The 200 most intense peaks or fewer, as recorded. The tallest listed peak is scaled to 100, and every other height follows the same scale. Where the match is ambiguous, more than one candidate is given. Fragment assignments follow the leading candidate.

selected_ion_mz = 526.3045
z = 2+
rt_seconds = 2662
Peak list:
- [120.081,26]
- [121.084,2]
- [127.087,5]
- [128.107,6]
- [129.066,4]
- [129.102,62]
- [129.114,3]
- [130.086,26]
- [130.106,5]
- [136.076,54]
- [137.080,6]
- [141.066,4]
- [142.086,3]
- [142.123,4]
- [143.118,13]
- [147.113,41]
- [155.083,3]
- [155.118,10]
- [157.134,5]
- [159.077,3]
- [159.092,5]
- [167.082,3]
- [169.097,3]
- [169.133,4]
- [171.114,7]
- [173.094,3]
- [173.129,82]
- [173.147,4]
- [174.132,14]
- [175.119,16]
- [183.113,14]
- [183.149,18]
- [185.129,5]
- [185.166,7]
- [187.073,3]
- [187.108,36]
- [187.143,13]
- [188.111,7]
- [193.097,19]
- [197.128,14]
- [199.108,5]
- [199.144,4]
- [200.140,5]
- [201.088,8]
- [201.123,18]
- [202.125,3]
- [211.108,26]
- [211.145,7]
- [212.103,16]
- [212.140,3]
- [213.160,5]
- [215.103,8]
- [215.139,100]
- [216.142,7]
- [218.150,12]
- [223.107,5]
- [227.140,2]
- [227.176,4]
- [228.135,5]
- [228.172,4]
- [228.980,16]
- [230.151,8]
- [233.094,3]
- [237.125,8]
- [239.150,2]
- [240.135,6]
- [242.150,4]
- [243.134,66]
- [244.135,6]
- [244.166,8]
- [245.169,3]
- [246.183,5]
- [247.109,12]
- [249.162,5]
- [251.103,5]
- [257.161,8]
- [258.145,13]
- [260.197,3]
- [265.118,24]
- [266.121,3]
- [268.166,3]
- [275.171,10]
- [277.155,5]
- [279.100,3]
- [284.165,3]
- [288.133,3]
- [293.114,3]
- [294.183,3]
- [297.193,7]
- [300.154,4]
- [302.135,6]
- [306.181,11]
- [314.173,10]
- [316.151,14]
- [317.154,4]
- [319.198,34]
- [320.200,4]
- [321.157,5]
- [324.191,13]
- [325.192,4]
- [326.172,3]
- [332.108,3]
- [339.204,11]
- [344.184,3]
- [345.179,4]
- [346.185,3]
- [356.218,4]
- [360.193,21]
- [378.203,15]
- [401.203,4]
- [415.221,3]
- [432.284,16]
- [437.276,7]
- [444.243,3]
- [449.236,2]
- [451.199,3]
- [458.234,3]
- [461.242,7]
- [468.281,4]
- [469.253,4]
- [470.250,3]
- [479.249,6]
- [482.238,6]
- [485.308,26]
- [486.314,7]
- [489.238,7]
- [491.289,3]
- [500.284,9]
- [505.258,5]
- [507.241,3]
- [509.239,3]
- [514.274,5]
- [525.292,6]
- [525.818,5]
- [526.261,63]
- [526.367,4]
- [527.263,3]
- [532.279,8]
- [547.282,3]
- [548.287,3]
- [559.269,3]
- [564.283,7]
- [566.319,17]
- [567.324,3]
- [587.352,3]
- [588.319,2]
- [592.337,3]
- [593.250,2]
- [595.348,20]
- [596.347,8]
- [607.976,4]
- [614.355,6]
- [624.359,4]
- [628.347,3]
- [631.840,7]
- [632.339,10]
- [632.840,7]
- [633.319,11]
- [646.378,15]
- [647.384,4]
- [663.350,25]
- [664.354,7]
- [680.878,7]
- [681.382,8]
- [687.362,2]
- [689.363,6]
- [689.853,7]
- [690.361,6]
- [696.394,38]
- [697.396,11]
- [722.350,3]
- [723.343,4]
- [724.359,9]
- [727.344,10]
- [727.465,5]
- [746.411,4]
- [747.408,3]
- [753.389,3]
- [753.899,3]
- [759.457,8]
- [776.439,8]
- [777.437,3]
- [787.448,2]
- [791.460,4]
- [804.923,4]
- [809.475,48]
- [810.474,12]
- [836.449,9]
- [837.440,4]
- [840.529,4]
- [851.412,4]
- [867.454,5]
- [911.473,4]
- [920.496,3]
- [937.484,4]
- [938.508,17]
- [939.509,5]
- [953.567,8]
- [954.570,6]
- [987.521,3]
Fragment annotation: 147.113 is y1 +K; 218.150 is y2 +A; 319.198 is y3 +T; 432.284 is y4 +I; 595.348 is y5 +Y; 696.394 is y6 +T; 809.475 is y7 +I; 938.508 is y8 +E; 243.134 is b2 +LE; 356.218 is b3 +I; 129.102 is y1-H2O; 130.086 is y1-NH3; 200.140 is y2-H2O; 201.123 is y2-NH3; 791.460 is y7-H2O; 215.139 is a2; 326.172 is int EIT-H2O; 344.184 is int EIT; 360.193 is int ITY-H2O; 378.203 is int ITY; 449.236 is int YITA; 479.249 is int TYIT; 491.289 is int ITYI; 507.241 is int EITY; 136.076 is immonium Y; 130.106 is y1-H2O isotope; 137.080 is immonium Y isotope; 202.125 is y2-NH3 isotope; 216.142 is a2 isotope; 244.135 is b2 isotope; 320.200 is y3 isotope; 596.347 is y5 isotope; 697.396 is y6 isotope; 810.474 is y7 isotope; 939.509 is y8 isotope
Best match: LEITYITAK, 99%
Mods: none
Bond coverage: 8 of 8
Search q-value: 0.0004
Order not shown by the fragments: none

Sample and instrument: Conditions of this sample: organism: Metallosphaera javensis; material: whole cells; treatment: none (host monoculture). The protease here was trypsin. Fragmentation was carried out by HCD, with Orbitrap Exploris 480 as the instrument.